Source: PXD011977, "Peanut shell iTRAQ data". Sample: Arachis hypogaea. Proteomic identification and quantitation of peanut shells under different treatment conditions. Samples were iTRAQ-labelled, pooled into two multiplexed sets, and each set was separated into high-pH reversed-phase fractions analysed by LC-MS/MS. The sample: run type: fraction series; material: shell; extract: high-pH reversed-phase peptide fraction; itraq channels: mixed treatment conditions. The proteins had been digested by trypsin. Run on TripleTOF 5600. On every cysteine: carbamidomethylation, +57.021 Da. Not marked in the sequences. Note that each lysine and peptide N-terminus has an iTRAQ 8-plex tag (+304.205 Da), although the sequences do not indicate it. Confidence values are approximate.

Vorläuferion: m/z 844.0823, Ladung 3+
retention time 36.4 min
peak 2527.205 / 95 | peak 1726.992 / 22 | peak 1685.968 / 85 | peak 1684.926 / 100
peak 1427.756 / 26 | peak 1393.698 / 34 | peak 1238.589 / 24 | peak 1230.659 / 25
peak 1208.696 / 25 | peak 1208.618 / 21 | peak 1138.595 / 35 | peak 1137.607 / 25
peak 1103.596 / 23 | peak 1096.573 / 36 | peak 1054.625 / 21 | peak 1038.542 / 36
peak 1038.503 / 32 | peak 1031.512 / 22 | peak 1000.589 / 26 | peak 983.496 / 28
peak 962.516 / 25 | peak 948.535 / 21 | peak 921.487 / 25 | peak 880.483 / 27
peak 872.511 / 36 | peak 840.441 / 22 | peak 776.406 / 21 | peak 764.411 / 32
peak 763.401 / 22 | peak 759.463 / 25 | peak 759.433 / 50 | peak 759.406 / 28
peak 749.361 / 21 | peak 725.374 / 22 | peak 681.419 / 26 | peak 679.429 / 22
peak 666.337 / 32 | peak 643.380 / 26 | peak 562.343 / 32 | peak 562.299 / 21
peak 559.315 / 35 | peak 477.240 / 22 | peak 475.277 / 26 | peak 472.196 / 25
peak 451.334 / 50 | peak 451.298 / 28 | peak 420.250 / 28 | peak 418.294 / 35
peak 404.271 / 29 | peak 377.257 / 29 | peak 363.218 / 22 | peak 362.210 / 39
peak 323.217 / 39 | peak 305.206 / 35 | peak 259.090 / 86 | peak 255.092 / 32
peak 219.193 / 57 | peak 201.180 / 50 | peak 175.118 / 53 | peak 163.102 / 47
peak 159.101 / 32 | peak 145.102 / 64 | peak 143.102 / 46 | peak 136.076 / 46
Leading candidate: NAYGNVDVYDDQISLVGIDR, probability 0.90
PTMs: only the fixed ones | Chemical formula: C103[13C]7H172N29[15N]O38 | Cleavages seen: 8 of 19 | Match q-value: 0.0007 | Precursor neutral mass: 2529.225 Da | Order not shown by the fragments: N1-D7, S14-L15, V16-D19
Annotation:
peak 2527.205 / 95 unknown | peak 1726.992 / 22 unknown | peak 1685.968 / 85 unknown | peak 1684.926 / 100 unknown
peak 1427.756 / 26 unknown | peak 1393.698 / 34 y12 | peak 1238.589 / 24 unknown | peak 1230.659 / 25 y11
peak 1208.696 / 25 unknown | peak 1208.618 / 21 unknown | peak 1138.595 / 35 unknown | peak 1137.607 / 25 b8
peak 1103.596 / 23 unknown | peak 1096.573 / 36 unknown | peak 1054.625 / 21 unknown | peak 1038.542 / 36 unknown
peak 1038.503 / 32 b7 | peak 1031.512 / 22 unknown | peak 1000.589 / 26 y9 | peak 983.496 / 28 unknown
peak 962.516 / 25 unknown | peak 948.535 / 21 unknown | peak 921.487 / 25 unknown | peak 880.483 / 27 unknown
peak 872.511 / 36 y8 | peak 840.441 / 22 unknown | peak 776.406 / 21 unknown | peak 764.411 / 32 unknown
peak 763.401 / 22 unknown | peak 759.463 / 25 unknown | peak 759.433 / 50 y7 | peak 759.406 / 28 unknown
peak 749.361 / 21 unknown | peak 725.374 / 22 unknown | peak 681.419 / 26 unknown | peak 679.429 / 22 unknown
peak 666.337 / 32 unknown | peak 643.380 / 26 unknown | peak 562.343 / 32 unknown | peak 562.299 / 21 unknown
peak 559.315 / 35 y5 | peak 477.240 / 22 unknown | peak 475.277 / 26 unknown | peak 472.196 / 25 unknown
peak 451.334 / 50 unknown | peak 451.298 / 28 unknown | peak 420.250 / 28 unknown | peak 418.294 / 35 unknown
peak 404.271 / 29 unknown | peak 377.257 / 29 unknown | peak 363.218 / 22 unknown | peak 362.210 / 39 unknown
peak 323.217 / 39 unknown | peak 305.206 / 35 cleaved tag | peak 259.090 / 86 unknown | peak 255.092 / 32 unknown
peak 219.193 / 57 unknown | peak 201.180 / 50 unknown | peak 175.118 / 53 y1 | peak 163.102 / 47 unknown
peak 159.101 / 32 unknown | peak 145.102 / 64 unknown | peak 143.102 / 46 unknown | peak 136.076 / 46 Y immonium